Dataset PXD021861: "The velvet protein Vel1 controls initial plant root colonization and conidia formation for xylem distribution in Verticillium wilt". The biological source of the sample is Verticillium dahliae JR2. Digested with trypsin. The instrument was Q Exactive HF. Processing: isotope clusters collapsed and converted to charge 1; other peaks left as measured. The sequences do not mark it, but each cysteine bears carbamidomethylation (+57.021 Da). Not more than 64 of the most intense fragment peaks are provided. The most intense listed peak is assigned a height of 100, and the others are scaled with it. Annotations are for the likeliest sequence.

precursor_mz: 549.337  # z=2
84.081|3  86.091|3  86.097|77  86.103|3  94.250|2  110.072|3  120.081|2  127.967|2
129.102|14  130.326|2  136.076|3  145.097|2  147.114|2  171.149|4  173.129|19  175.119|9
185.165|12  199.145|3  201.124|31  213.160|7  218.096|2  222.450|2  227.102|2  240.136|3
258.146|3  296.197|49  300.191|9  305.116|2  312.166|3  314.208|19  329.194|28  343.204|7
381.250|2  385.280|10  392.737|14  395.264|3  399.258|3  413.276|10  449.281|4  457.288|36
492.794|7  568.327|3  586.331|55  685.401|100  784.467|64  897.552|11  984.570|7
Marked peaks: 175.119: y1; 329.194: y3; 457.288: y4; 586.331: y5; 685.401: y6; 343.204: y6²⁺; 784.467: y7; 392.737: y7²⁺; 897.552: y8; 449.281: y8²⁺; 492.794: y9²⁺; 201.124: b2; 314.208: b3; 413.276: b4; 312.166: y3-NH3; 296.197: b3-H2O; 395.264: b4-H2O; 173.129: a2; 385.280: a4; 171.149: int(VV-CO); 185.165: int(IV-CO); 199.145: int(VV); 213.160: int(IV); 240.136: int(EK-H2O); 258.146: int(EK); 300.191: int(SIV); 399.258: int(SIVV); 84.081: imm K-NH3; 86.097: imm L/I
Proposed peptide: LSIVVEKPGR (0.99)
Modifications: none | Calculated mass: 1096.6604 Da | Matched intensity: 91% | Bond coverage: 8 of 9 | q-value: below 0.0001 | Protein match: Mitochondrial acidic protein MAM33 (BJF96_g5772, A0A2J8C1J4) | Position in protein: 195-204 | Protein's organism: Verticillium dahliae | Observed mass: 1096.659 Da